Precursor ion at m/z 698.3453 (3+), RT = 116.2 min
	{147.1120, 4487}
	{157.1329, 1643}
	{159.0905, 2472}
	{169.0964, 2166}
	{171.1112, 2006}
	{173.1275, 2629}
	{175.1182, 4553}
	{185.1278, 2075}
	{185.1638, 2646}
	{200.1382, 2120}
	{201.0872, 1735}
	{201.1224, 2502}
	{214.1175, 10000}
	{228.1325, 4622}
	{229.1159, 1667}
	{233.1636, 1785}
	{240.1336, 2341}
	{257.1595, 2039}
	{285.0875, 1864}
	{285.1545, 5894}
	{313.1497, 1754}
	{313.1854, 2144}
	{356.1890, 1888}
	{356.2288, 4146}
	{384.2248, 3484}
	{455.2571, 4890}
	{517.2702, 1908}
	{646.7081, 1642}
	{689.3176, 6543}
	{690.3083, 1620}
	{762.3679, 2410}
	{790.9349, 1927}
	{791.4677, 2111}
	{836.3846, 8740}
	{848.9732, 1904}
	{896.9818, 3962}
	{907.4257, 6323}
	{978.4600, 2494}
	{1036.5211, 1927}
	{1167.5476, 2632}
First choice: AAAAVAAASATASTAAFGDNNAAK [high]
Modifications: none
Molecular formula: C87H141N27O33
Mass error: -2.1 ppm
Cleavages seen: 10 of 23
Source protein: Uncharacterized protein (PANT1444_LOCUS8028, A0A7S0EFG4)
Protein positions: 92-115
Protein's organism: Phaeocystis antarctica
Stretches of unproven order: A7-T14, G18-D19, N20-A23
Fragment ions: 147.1120: y(1), 171.1112: AV internal, 200.1382: y(2)-H2O, 201.1224: y(2)-NH3, 214.1175: b(3), 257.1595: a(4), 285.1545: b(4), 313.1854: AAAV internal, 356.2288: a(5), 384.2248: b(5), 455.2571: b(6), 517.2702: y(5), 689.3176: y(7), 836.3846: y(8), 907.4257: y(9), 978.4600: y(10)

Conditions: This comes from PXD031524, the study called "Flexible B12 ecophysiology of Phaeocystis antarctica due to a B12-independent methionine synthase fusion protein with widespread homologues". The sample was taken from Phaeocystis antarctica. The protease here was trypsin. What were the spectra measured on? Q Exactive.